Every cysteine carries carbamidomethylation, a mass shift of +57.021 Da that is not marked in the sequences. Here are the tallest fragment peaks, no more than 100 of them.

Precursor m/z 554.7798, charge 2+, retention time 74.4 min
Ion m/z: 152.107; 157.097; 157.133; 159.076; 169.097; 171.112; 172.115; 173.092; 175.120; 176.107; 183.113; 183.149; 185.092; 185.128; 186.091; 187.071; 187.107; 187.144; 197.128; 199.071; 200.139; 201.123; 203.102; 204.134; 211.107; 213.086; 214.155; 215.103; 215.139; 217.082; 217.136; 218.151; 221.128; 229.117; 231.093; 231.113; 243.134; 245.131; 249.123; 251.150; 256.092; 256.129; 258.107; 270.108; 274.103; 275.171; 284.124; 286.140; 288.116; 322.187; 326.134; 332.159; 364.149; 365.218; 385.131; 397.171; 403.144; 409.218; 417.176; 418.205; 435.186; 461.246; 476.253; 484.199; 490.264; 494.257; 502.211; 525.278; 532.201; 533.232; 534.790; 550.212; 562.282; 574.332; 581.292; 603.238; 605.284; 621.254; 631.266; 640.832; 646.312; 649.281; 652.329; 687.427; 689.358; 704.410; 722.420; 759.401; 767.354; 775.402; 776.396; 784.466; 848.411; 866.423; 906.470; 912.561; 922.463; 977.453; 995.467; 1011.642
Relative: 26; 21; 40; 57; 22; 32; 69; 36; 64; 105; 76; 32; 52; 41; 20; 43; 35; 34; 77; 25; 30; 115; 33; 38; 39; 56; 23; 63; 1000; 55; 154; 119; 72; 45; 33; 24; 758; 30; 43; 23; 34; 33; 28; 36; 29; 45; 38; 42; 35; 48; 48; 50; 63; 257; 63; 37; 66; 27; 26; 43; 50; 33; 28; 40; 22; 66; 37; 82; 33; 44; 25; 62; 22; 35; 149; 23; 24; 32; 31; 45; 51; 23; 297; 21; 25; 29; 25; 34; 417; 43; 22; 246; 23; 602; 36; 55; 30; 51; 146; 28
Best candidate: LEVDASEFAK (99%)
PTMs: none; Error: +0.2 ppm; Intensity explained: 61%; Species: Ruegeria pomeroyi; Measured neutral mass: 1107.545 Da
Fragment ions: int AS = 159.076, int DA = 187.071, int VD-28 = 187.107, int SE-18 = 199.071, y2-18 = 200.139, y2-17 = 201.123, int EV-18 = 211.107, int VD = 215.103, a2 = 215.139, int SE = 217.082, y2 = 218.151, int EV = 229.117, b2 = 243.134, int DAS-18 = 256.092, int ASE-18 = 270.108, int DAS = 274.103, int VDA = 286.140, int ASE = 288.116, int SEF = 364.149, y3 = 365.218, int DASE = 403.144, int ASEF = 435.186, y4-18 = 476.253, y4 = 494.257, y5 = 581.292, y6 = 652.329, y7 = 767.354, y8-18 = 848.411, y8 = 866.423, y9-18 = 977.453, y9 = 995.467
Apparently also in the isolation window: TTFLIDGEGR (2+, m/z 554.78): y1 = 175.120, b2 = 203.102, y4 = 418.205, y5 = 533.232, y6 = 646.312, y7 = 759.401, y8 = 906.470

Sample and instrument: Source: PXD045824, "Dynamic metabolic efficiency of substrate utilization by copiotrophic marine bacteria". Organisms in this study: Alteromonas macleodii and Ruegeria pomeroyi DSS-3. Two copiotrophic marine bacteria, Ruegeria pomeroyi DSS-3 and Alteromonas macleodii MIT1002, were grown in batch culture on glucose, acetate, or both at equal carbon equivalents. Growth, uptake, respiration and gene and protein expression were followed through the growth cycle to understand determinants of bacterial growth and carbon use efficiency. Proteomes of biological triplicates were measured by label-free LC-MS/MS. Sample conditions: strain: DSS-3; material: cells; medium: acetate. Cleavage enzyme: trypsin. Which instrument? Orbitrap Fusion.